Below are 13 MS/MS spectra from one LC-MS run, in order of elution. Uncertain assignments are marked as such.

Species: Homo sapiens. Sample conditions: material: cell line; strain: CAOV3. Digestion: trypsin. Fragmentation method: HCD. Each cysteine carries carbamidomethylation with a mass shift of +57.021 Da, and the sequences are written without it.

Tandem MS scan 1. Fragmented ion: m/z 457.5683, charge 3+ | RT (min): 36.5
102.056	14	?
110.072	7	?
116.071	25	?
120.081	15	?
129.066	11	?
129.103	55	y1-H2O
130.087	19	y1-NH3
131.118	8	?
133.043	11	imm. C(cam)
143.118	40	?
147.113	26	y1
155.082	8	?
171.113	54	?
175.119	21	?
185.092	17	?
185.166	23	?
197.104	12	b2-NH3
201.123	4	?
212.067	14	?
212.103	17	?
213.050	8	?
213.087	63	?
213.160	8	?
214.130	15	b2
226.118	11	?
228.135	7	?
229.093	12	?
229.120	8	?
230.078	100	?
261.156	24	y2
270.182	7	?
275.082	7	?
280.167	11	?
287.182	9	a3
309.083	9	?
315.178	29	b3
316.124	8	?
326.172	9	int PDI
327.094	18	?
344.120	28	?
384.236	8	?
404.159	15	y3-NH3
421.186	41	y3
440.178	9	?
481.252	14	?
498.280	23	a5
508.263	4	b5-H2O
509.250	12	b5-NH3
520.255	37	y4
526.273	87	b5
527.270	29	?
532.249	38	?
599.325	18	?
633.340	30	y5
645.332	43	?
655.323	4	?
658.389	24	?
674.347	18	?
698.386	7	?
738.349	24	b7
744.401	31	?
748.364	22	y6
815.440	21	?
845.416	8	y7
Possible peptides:
1) GRTPNPDIVCNK, probability 0.99
Modified residues: only the fixed ones | Precursor error: +4.3 ppm

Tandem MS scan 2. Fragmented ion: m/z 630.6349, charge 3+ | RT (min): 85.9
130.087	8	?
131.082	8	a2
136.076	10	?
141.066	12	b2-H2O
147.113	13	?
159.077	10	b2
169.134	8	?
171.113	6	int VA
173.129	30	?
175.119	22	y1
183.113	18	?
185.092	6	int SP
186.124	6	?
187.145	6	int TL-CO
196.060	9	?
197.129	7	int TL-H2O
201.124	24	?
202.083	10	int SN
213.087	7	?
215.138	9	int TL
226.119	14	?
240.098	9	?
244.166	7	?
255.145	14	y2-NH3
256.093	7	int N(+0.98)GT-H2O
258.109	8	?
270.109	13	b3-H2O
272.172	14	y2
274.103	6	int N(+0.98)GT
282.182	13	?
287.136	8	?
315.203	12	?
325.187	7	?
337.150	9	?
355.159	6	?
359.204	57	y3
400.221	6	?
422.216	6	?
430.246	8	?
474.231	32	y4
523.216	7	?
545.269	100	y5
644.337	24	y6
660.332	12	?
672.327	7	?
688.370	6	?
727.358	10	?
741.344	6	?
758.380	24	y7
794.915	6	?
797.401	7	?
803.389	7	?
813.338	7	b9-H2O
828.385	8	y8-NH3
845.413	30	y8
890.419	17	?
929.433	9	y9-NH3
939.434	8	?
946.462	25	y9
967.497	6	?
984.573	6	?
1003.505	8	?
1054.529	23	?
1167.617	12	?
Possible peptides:
1) GTENGVN(+0.98)GTLTSNVADSPR, probability 0.55
2) GTEN(+0.98)GVNGTLTSNVADSPR, probability 0.45

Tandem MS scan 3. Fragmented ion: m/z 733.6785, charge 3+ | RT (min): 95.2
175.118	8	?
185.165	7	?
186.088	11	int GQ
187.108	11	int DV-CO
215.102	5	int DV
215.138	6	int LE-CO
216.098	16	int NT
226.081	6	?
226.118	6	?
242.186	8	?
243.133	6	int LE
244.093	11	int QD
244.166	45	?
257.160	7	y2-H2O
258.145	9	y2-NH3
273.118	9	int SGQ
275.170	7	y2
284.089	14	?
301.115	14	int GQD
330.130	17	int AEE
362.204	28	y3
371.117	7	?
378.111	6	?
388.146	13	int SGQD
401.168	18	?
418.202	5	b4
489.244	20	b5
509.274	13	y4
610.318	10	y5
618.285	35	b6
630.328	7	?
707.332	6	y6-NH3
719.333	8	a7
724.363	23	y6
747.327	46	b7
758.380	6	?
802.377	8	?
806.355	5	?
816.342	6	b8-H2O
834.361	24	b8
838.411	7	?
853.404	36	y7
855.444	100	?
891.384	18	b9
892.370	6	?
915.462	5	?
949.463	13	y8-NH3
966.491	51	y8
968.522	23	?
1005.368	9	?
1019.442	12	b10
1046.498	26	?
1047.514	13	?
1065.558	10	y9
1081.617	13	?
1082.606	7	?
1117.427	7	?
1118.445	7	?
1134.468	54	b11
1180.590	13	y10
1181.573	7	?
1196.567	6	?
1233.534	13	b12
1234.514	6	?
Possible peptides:
1) RSSSAEESGQDVLENTFSQK, probability 0.99
Modified residues: none | Precursor error: +2.2 ppm

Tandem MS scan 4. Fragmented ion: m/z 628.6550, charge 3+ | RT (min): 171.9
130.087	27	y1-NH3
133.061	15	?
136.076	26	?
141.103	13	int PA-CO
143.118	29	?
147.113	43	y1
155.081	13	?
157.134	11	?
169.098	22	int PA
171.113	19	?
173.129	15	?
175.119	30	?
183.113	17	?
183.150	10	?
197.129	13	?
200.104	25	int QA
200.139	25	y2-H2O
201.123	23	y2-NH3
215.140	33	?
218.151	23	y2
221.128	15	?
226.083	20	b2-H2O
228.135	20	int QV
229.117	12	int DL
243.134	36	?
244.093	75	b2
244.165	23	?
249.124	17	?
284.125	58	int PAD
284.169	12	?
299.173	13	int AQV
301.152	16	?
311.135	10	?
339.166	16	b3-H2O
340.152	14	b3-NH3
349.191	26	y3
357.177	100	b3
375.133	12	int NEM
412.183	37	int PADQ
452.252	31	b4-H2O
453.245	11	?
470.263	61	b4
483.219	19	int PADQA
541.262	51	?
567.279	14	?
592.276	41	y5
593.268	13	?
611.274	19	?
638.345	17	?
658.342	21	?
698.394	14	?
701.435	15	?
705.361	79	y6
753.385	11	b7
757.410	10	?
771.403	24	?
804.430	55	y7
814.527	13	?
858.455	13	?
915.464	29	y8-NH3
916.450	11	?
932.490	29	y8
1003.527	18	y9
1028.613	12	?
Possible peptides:
1) QDLLPADQAQVLNEMAK, probability 0.99
Modified residues: none | Precursor error: -1.4 ppm

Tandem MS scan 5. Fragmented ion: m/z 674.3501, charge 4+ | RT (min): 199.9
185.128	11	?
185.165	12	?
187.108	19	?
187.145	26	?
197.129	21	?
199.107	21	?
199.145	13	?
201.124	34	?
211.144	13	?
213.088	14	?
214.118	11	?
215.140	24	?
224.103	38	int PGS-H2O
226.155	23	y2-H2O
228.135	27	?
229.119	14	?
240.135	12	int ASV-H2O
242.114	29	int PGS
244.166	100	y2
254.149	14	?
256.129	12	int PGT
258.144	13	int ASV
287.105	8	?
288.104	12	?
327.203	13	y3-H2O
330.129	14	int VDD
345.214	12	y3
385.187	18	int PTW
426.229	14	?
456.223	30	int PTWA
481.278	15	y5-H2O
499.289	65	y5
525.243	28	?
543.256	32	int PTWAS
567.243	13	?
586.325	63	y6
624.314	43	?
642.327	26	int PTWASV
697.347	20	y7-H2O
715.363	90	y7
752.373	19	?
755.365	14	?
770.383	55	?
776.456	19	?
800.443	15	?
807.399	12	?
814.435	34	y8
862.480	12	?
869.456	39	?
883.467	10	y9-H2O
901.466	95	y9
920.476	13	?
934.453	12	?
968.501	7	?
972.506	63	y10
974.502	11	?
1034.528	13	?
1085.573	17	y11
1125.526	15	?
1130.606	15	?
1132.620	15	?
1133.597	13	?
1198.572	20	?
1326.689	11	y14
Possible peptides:
1) AVPTWASVQVVDDPGSLASVESPGTPK, probability 0.90
Modified residues: none | Precursor error: +6.1 ppm

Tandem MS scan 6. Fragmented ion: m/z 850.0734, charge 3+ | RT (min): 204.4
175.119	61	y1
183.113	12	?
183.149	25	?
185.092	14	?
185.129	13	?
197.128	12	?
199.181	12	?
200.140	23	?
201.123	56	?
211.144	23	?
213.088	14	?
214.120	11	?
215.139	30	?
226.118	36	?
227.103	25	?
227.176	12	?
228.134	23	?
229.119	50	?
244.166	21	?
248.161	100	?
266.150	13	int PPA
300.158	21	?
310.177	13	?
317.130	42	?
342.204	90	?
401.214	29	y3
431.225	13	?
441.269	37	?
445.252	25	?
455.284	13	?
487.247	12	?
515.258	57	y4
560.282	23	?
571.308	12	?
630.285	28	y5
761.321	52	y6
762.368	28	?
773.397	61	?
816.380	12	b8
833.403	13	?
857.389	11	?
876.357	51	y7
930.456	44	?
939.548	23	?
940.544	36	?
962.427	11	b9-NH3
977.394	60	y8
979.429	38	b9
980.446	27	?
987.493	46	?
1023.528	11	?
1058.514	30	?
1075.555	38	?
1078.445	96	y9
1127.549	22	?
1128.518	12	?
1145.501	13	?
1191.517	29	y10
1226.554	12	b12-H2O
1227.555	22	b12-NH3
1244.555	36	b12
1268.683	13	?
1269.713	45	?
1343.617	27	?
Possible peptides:
1) SGSNLELDYPPALLTTDMDNPER, probability 0.99
Modified residues: none | Precursor error: +7.2 ppm

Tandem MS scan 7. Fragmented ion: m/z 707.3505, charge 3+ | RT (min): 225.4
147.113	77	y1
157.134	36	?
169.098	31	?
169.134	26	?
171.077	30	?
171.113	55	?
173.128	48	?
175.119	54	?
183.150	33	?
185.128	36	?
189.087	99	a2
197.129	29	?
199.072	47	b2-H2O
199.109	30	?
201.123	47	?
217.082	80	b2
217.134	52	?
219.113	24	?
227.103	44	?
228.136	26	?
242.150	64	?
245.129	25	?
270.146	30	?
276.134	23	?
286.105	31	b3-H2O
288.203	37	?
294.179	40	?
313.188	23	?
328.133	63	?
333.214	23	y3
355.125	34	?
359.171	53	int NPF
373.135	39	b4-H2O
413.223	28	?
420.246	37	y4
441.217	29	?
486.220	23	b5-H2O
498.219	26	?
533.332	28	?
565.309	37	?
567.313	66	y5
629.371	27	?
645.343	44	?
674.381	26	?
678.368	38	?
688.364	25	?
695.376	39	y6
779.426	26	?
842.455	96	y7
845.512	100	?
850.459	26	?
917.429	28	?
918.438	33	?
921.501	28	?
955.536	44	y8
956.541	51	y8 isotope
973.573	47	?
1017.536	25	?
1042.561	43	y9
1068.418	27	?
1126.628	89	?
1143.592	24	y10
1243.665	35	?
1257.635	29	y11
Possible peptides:
1) DTSSINPFNTSLFQFSSVK as its M+1 isotope, probability 0.85
2) anything else, probability 0.15
Modified residues: none

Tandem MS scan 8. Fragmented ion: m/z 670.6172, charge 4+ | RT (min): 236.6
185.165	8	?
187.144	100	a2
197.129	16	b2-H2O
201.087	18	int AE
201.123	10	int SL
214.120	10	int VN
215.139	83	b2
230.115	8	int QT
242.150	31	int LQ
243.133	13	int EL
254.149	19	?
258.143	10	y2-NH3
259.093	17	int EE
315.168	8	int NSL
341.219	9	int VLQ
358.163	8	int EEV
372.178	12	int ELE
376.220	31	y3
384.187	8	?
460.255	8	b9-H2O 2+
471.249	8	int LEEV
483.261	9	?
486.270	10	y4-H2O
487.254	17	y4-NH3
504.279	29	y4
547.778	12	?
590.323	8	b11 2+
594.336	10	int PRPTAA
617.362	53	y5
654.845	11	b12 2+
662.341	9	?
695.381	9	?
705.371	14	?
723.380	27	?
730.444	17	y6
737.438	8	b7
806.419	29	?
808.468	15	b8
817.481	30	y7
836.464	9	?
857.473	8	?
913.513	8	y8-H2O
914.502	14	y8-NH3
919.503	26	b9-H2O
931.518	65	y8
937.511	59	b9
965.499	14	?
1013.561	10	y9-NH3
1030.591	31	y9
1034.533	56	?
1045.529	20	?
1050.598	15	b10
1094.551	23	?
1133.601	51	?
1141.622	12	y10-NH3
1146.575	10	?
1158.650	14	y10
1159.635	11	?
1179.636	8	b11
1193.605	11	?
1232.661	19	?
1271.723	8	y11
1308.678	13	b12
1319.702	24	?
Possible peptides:
1) LTPRPTAAELEEVLQVNSLIQTQK as its M+1 isotope, probability 0.65
2) LTPRPTAAELEEVLQ(+0.98)VNSLIQTQK, probability 0.25

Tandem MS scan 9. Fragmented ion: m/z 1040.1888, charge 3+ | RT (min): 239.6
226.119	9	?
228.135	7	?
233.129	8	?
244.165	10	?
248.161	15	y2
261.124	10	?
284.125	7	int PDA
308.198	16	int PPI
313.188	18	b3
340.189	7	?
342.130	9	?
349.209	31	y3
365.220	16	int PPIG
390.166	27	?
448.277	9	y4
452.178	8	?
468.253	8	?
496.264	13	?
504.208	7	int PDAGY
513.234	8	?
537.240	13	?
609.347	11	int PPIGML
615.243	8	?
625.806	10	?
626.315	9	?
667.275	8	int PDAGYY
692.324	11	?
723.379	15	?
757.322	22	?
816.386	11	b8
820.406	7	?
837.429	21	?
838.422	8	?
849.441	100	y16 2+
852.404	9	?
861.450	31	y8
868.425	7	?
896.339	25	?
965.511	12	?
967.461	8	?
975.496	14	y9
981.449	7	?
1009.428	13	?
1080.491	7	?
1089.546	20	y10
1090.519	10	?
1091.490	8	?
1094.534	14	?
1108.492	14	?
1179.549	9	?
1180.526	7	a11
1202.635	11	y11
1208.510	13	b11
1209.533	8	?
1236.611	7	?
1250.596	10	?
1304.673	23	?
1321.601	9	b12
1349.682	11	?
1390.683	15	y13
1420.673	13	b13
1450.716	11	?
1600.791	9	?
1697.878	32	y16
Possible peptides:
1) AIQPDAGYYNDLVPPIGMLNNPMNAVTTK as its M+1 isotope, probability 0.90
Modified residues: none

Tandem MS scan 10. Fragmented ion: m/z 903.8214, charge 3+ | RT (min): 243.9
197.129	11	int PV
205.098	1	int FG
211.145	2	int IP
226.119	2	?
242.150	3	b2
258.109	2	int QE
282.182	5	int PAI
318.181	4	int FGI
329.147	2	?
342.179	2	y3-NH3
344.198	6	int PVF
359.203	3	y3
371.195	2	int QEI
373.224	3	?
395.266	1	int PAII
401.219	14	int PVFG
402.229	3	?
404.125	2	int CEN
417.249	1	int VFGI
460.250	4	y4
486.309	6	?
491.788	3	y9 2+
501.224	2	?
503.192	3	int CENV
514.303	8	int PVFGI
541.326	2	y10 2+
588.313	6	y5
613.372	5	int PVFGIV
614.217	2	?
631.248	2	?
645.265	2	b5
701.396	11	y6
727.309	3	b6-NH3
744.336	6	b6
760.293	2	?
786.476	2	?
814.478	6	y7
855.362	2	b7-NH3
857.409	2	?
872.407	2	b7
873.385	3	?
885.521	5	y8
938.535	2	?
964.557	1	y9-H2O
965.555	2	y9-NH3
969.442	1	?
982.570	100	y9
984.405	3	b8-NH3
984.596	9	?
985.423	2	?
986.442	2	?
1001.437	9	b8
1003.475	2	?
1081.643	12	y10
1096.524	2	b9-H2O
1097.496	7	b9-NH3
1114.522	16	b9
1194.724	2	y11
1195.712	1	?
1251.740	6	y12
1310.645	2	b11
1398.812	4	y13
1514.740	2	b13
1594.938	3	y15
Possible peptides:
1) LQCENVQEIPVFGIVPAIIQTPSR as its M+1 isotope, probability 0.90
Modified residues: only the fixed ones

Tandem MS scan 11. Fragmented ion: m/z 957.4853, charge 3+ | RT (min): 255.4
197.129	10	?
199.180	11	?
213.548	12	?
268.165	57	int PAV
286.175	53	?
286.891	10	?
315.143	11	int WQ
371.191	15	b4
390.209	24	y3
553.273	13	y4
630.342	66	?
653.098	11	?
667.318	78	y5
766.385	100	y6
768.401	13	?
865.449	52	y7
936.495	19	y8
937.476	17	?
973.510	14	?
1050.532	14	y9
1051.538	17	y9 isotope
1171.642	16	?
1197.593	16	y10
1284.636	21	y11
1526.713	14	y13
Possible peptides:
1) TTPAVLFWQWINQSFNAVVNYTNR as its M+1 isotope, probability 0.45
2) TTPAVLFWQ(+0.98)WINQSFNAVVNYTNR, probability 0.25
3) TTPAVLFWQWIN(+0.98)QSFNAVVNYTNR, probability 0.15
4) TTPAVLFWQWINQ(+0.98)SFNAVVNYTNR, probability 0.05

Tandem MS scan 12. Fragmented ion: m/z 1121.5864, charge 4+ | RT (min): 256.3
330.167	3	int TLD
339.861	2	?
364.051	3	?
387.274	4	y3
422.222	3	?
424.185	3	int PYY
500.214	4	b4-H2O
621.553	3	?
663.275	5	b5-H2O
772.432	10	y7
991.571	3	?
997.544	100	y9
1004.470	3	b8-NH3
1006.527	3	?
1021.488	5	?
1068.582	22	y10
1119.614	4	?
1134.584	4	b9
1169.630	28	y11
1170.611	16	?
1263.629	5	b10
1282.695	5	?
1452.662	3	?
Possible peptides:
1) EQPYYLNLIELFLQSSYQTEIGQTLDLLTAPQGNVDLVR as its M+1 isotope, probability 0.60
2) anything else, probability 0.40

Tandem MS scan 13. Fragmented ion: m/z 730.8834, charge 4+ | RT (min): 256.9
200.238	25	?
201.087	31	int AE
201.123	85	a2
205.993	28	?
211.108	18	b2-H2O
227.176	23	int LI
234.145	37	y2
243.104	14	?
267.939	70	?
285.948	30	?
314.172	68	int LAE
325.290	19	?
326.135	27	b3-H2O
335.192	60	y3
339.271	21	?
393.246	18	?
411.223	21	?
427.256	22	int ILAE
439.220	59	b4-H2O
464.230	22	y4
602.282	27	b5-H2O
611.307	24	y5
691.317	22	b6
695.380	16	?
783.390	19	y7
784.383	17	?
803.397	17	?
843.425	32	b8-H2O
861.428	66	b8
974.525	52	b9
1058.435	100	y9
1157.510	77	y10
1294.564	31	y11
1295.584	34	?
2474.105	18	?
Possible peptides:
1) EVDLYALGLILAELLHVCDTAFETSK, probability 0.90
Modified residues: only the fixed ones | Precursor error: +3.6 ppm